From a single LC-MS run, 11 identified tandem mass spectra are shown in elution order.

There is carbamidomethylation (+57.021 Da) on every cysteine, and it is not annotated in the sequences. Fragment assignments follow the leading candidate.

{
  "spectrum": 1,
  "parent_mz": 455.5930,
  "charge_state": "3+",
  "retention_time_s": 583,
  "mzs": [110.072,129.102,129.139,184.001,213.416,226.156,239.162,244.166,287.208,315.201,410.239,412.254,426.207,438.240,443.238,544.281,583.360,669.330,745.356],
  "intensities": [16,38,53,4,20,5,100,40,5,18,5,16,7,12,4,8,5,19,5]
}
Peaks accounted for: 244.166 -> y2; 583.360 -> y5; 426.207 -> b4; 669.330 -> b6; 129.102 -> y1-H2O; 226.156 -> y2-H2O; 438.240 -> y4-NH3
Ranking:
* RGPDKDLKPNPK (confidence 90%)
Share of listed intensity explained: 33%
Protein's organism: Dreissena polymorpha
Order not fixed by the main ion series: R1-D4, K5-D6, K8-N10, P11-K12

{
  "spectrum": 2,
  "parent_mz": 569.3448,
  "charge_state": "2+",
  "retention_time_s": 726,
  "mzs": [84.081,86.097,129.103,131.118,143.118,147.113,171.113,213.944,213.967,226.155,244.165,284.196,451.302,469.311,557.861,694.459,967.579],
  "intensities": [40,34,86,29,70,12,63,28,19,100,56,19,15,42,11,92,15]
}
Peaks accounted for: 147.113 -> y1; 244.165 -> y2; 469.311 -> y4; 694.459 -> y6; 967.579 -> y8; 171.113 -> b2; 284.196 -> b3; 129.103 -> y1-H2O; 226.155 -> y2-H2O; 451.302 -> y4-H2O; 143.118 -> a2; 84.081 -> Imm-K-NH3; 86.097 -> Imm-L/I
Ranking:
* AVLCPKPKPK (confidence 99%)
Share of listed intensity explained: 88%
Protein's organism: Dreissena polymorpha
Order not fixed by the main ion series: A1-V2, P5-K6, P7-K8

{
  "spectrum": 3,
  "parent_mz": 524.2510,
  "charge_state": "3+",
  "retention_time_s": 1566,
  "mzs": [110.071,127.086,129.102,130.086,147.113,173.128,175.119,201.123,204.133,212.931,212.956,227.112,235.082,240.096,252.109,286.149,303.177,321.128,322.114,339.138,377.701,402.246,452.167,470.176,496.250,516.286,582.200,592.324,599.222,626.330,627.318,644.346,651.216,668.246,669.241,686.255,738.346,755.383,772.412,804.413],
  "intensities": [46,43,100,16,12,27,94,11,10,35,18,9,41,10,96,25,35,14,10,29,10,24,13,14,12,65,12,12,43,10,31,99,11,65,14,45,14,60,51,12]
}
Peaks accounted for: 175.119 -> y1; 303.177 -> y2; 402.246 -> y3; 516.286 -> y4; 644.346 -> y5; 772.412 -> y6; 252.109 -> b2; 339.138 -> b3; 470.176 -> b4; 599.222 -> b5; 686.255 -> b6; 286.149 -> y2-NH3; 627.318 -> y5-NH3; 755.383 -> y6-NH3; 235.082 -> b2-NH3; 321.128 -> b3-H2O; 322.114 -> b3-NH3; 452.167 -> b4-H2O; 582.200 -> b5-NH3; 668.246 -> b6-H2O; 173.128 -> int(SL-CO); 201.123 -> int(SL); 110.071 -> Imm-H
Ranking:
* NHSMESLQQNVQR (confidence 99%)
Share of listed intensity explained: 73%
Protein's organism: Dreissena polymorpha
Order not fixed by the main ion series: N1-H2

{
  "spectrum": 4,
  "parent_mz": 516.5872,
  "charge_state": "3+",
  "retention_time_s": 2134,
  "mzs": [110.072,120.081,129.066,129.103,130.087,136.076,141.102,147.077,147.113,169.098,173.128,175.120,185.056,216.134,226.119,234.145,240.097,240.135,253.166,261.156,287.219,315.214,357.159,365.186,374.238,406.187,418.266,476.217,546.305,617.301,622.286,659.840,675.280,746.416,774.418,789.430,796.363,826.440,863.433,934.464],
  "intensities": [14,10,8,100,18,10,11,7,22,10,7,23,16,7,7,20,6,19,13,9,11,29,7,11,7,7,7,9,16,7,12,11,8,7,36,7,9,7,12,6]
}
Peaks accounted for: 147.113 -> y1; 234.145 -> y2; 365.186 -> y3; 622.286 -> y5; 659.840 -> y12++; 129.103 -> y1-H2O; 130.087 -> y1-NH3; 216.134 -> y2-H2O; 476.217 -> y4-NH3; 796.363 -> b8-NH3
Ranking:
* DNGVRPSSLEQMSK (confidence 90%)
Share of listed intensity explained: 39%
Order not fixed by the main ion series: D1-N2, G3-L9, E10-Q11

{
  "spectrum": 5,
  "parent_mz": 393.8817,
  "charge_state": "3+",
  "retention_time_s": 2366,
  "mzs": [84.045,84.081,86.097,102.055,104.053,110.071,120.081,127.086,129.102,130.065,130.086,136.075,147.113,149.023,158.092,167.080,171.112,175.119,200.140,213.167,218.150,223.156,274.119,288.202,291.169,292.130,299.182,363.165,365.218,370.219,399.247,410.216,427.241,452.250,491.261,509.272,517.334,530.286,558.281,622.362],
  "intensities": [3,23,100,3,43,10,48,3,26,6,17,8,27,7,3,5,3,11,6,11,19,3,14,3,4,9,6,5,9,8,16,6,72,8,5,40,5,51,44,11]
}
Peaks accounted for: 147.113 -> y1; 218.150 -> y2; 365.218 -> y3; 452.250 -> y4; 509.272 -> y5; 622.362 -> y6; 299.182 -> b3; 370.219 -> b4; 427.241 -> b5; 558.281 -> b6; 129.102 -> y1-H2O; 130.086 -> y1-NH3; 200.140 -> y2-H2O; 491.261 -> y5-H2O; 410.216 -> b5-NH3; 399.247 -> a5; 530.286 -> a6; 171.112 -> int(LG); 274.119 -> int(GSF-H2O); 292.130 -> int(GSF); 363.165 -> int(GSFA); 84.081 -> Imm-K-NH3; 86.097 -> Imm-L/I; 104.053 -> Imm-M; 120.081 -> Imm-F
Ranking:
* RAAAGMLGSFAK (confidence 99%)
Share of listed intensity explained: 88%
Protein's organism: Dreissena polymorpha
Order not fixed by the main ion series: R1-A3

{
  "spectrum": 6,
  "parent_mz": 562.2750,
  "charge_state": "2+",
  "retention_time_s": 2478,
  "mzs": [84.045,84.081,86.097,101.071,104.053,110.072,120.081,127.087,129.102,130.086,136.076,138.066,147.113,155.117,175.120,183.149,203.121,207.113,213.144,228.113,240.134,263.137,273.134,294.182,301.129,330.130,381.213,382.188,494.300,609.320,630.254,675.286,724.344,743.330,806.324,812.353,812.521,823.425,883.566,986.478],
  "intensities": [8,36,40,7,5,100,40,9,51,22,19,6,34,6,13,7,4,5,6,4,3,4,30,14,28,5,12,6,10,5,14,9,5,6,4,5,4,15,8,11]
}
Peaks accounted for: 147.113 -> y1; 294.182 -> y2; 381.213 -> y3; 494.300 -> y4; 609.320 -> y5; 724.344 -> y6; 823.425 -> y7; 986.478 -> y8; 301.129 -> b2; 630.254 -> b5; 743.330 -> b6; 129.102 -> y1-H2O; 130.086 -> y1-NH3; 382.188 -> b3-H2O; 812.353 -> b7-H2O; 273.134 -> a2; 263.137 -> int(YV); 330.130 -> int(VDD); 84.081 -> Imm-K-NH3; 86.097 -> Imm-L/I; 110.072 -> Imm-H; 120.081 -> Imm-F; 136.076 -> Imm-Y
Ranking:
* HYVDDISFK (confidence 99%)
Share of listed intensity explained: 82%
Order not fixed by the main ion series: none

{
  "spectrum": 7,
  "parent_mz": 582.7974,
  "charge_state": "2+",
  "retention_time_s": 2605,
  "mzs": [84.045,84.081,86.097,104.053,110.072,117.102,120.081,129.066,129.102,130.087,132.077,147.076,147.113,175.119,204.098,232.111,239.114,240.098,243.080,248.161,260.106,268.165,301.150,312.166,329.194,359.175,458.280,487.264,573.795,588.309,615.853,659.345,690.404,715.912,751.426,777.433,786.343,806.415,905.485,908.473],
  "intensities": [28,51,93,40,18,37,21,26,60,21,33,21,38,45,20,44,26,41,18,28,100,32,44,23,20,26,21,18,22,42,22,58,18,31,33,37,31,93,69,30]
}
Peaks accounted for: 175.119 -> y1; 329.194 -> y3; 487.264 -> y5; 588.309 -> y6; 659.345 -> y7; 806.415 -> y8; 905.485 -> y9; 260.106 -> b2; 359.175 -> b3; 312.166 -> y3-NH3; 232.111 -> a2; 573.795 -> precursor-H2O++; 120.081 -> Imm-F
Ranking:
* VCVFATSAPGR (confidence 99%)
Share of listed intensity explained: 39%
Protein's organism: Dreissena polymorpha
Order not fixed by the main ion series: V1-C2, S7-A8, P9-G10

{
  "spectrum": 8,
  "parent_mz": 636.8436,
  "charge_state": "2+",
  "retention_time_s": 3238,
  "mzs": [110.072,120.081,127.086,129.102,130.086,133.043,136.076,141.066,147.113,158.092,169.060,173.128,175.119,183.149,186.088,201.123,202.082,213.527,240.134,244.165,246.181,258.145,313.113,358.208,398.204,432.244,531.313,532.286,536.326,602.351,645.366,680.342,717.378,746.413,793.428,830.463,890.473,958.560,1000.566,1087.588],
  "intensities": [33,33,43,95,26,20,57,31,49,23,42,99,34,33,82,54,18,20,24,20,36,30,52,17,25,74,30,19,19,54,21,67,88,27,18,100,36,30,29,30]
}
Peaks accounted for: 147.113 -> y1; 246.181 -> y2; 432.244 -> y4; 531.313 -> y5; 602.351 -> y6; 717.378 -> y7; 830.463 -> y8; 1000.566 -> y10; 186.088 -> b2; 129.102 -> y1-H2O; 130.086 -> y1-NH3; 169.060 -> b2-NH3; 313.113 -> b4-NH3; 158.092 -> a2; 202.082 -> int(NS); 240.134 -> int(SGL-H2O); 258.145 -> int(SGL)
Ranking:
* ANSGLIDAVGEVK (confidence 99%)
Share of listed intensity explained: 52%
Protein's organism: Dreissena polymorpha
Order not fixed by the main ion series: A1-N2, G4-L5, G10-E11

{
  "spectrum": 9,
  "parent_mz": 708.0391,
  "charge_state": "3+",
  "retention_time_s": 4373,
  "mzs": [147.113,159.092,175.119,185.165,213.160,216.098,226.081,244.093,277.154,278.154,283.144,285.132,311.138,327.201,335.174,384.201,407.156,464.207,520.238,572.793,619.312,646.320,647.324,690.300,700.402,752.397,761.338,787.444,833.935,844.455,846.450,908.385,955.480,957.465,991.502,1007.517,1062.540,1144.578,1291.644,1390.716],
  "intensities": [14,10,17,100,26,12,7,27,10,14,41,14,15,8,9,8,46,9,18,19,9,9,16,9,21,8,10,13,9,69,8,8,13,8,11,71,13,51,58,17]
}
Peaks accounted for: 175.119 -> y1; 700.402 -> y6; 844.455 -> y8; 1007.517 -> y9; 1144.578 -> y10; 572.793 -> y10++; 1291.644 -> y11; 646.320 -> y11++; 1390.716 -> y12; 752.397 -> y13++; 833.935 -> y14++; 955.480 -> y16++; 213.160 -> b2; 327.201 -> b3; 619.312 -> b5; 185.165 -> a2; 216.098 -> int(NE-CO); 226.081 -> int(NE-H2O); 244.093 -> int(NE); 277.154 -> int(YL); 384.201 -> int(VFH); 407.156 -> int(NEY); 520.238 -> int(NEYL)
Ranking:
* LVNEYLVFHYGSPSEVLR (confidence 99%)
Share of listed intensity explained: 74%
Protein's organism: Dreissena polymorpha
Order not fixed by the main ion series: L1-V2, G11-S12, P13-L17

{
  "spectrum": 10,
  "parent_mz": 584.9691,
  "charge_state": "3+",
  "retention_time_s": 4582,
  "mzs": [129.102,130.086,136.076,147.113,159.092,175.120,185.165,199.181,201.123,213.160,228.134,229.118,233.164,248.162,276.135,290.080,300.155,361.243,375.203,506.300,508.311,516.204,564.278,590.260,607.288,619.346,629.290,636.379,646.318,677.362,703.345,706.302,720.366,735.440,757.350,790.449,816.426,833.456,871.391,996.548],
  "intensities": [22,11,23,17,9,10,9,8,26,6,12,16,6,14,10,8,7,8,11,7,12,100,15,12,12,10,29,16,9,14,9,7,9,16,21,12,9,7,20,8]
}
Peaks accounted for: 147.113 -> y1; 248.162 -> y2; 361.243 -> y3; 508.311 -> y4; 636.379 -> y5; 735.440 -> y6; 996.548 -> y8; 619.346 -> y10++; 516.204 -> b4; 629.290 -> b5; 757.350 -> b6; 871.391 -> b7; 129.102 -> y1-H2O; 130.086 -> y1-NH3; 201.123 -> int(DI-CO); 228.134 -> int(VQ); 229.118 -> int(DI); 276.135 -> int(QF); 375.203 -> int(FVQ)
Ranking:
* RDEDIQNFVQFITK (confidence 99%)
Share of listed intensity explained: 64%
Protein's organism: Dreissena polymorpha
Order not fixed by the main ion series: R1-D4

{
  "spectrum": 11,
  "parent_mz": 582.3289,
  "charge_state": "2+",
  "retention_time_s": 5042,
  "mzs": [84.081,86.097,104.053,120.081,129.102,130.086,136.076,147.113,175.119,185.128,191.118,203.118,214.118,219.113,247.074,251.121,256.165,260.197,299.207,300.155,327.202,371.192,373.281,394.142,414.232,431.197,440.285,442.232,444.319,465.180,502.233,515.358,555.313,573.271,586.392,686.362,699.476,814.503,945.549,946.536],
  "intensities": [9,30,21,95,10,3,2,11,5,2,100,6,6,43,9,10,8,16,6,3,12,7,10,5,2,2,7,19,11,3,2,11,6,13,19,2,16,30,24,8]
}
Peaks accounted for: 147.113 -> y1; 260.197 -> y2; 373.281 -> y3; 444.319 -> y4; 515.358 -> y5; 586.392 -> y6; 699.476 -> y7; 814.503 -> y8; 945.549 -> y9; 219.113 -> b2; 465.180 -> b4; 129.102 -> y1-H2O; 130.086 -> y1-NH3; 191.118 -> a2; 185.128 -> int(LA); 214.118 -> int(AAA); 247.074 -> int(MD); 256.165 -> int(LAA); 300.155 -> int(DLA); 327.202 -> int(LAAA); 371.192 -> int(DLAA); 394.142 -> int(FMD); 431.197 -> int(MDLA); 84.081 -> Imm-K-NH3; 86.097 -> Imm-L/I; 104.053 -> Imm-M; 120.081 -> Imm-F
Ranking:
* AFMDLAAAILK (confidence 99%)
Share of listed intensity explained: 85%
Protein's organism: Dreissena polymorpha
Order not fixed by the main ion series: A1-F2

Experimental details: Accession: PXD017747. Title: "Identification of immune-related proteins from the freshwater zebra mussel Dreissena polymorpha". Taxon: Dreissena polymorpha. enzyme=trypsin. MS used: Q Exactive HF.